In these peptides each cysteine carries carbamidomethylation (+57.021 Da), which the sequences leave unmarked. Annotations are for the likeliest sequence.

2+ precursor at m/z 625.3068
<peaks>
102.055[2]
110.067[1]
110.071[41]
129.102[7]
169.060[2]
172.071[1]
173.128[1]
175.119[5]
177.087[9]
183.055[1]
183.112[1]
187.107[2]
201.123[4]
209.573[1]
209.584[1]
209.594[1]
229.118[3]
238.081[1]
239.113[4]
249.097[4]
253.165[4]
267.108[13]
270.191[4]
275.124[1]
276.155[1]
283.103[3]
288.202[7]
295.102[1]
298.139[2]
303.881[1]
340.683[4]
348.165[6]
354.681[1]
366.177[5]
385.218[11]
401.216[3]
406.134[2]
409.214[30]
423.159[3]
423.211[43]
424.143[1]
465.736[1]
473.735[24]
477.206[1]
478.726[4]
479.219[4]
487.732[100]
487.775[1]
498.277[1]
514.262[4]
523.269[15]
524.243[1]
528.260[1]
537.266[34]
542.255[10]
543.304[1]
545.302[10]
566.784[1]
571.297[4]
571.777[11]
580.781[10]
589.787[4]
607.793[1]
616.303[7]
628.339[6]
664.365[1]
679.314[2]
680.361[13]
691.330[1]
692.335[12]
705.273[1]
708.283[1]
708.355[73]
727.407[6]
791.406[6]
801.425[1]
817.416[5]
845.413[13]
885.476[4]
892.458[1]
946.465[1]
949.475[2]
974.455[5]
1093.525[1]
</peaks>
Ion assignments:
177.087 → y2 +SA
276.155 → y3 +V
542.255 → y5 +HE
679.314 → y6 +H
270.191 → b2 +LR
385.218 → b3 +D
571.297 → b4 +W
708.355 → b5 +H
354.681 → b5^2+
845.413 → b6 +H
423.211 → b6^2+
974.455 → b7 +E
487.732 → b7^2+
537.266 → b8^2+ +V
580.781 → b9^2+ +S
524.243 → y5-H2O
253.165 → b2-NH3
691.330 → b5-NH3
478.726 → b7-H2O^2+
479.219 → b7-NH3^2+
528.260 → b8-H2O^2+
571.777 → b9-H2O^2+
543.304 → a4
680.361 → a5
817.416 → a6
946.465 → a7
616.303 → parent-H2O^2+
187.107 → int. VS
201.123 → int. EV-CO
229.118 → int. EV
239.113 → int. HE-CO
249.097 → int. HE-H2O
267.108 → int. HE
275.124 → int. HH
348.165 → int. HEV-H2O
366.177 → int. HEV
102.055 → immonium E
110.071 → immonium H
Candidate: LRDWHHEVSA
ID confidence: 0.99
Modified residues: none
Calculated mass: 1248.6000 Da
Intensity explained: 71%
Cleavages seen: 8 of 9
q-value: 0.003
Termini: one end was not made by the enzyme
Order taken from the database: L1-R2

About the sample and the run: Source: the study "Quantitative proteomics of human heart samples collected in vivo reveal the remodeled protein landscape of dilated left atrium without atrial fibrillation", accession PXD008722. Sample: Homo sapiens. Sample details: material: right atrium biopsy; clinical group: mitral valve regurgitation; fraction: 3. Proteins were subjected to digestion with trypsin. Instrument: Q Exactive, HCD.